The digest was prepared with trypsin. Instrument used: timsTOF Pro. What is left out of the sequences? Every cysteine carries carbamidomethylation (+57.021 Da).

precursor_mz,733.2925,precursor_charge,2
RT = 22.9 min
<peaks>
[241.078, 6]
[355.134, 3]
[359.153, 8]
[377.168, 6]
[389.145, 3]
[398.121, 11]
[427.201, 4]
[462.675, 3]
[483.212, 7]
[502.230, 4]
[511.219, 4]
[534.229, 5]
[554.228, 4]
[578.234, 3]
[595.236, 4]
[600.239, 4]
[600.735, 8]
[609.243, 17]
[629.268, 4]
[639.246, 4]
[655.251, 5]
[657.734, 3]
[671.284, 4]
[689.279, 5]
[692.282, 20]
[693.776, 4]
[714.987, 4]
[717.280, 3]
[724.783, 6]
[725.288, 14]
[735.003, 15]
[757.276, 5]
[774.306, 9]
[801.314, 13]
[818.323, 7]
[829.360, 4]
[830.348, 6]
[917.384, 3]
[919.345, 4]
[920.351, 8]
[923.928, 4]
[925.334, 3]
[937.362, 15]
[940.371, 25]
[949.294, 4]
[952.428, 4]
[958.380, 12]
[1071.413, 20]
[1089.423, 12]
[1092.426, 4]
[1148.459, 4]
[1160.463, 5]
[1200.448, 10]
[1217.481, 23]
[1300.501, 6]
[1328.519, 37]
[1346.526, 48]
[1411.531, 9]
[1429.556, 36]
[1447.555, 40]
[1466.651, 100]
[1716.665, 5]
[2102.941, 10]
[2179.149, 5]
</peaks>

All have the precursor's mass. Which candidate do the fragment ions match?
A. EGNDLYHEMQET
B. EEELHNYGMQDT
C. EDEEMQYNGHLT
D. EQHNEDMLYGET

Choose A, EGNDLYHEMQET. Totals of matched b and y ions: 9 for A, 1 for B, 2 for C and 5 for D.

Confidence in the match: 99%
Fragment annotation: {"y3-H2O": 359.153, "y3": 377.168, "int. EMQ": 389.145, "b4-H2O": 398.121, "b5-H2O": 511.219, "b10-H2O^2": 600.239, "b10-NH3^2": 600.735, "b10^2": 609.243, "b6": 692.282, "precursor-NH3^2": 724.783, "y6-NH3": 757.276, "y6": 774.306, "y7-H2O": 919.345, "y7-NH3": 920.351, "y7": 937.362, "b8-H2O": 940.371, "b8": 958.380, "b9-H2O": 1071.413, "b9": 1089.423, "y9-NH3": 1148.459, "b10-NH3": 1200.448, "b10": 1217.481, "b11-H2O": 1328.519, "b11": 1346.526}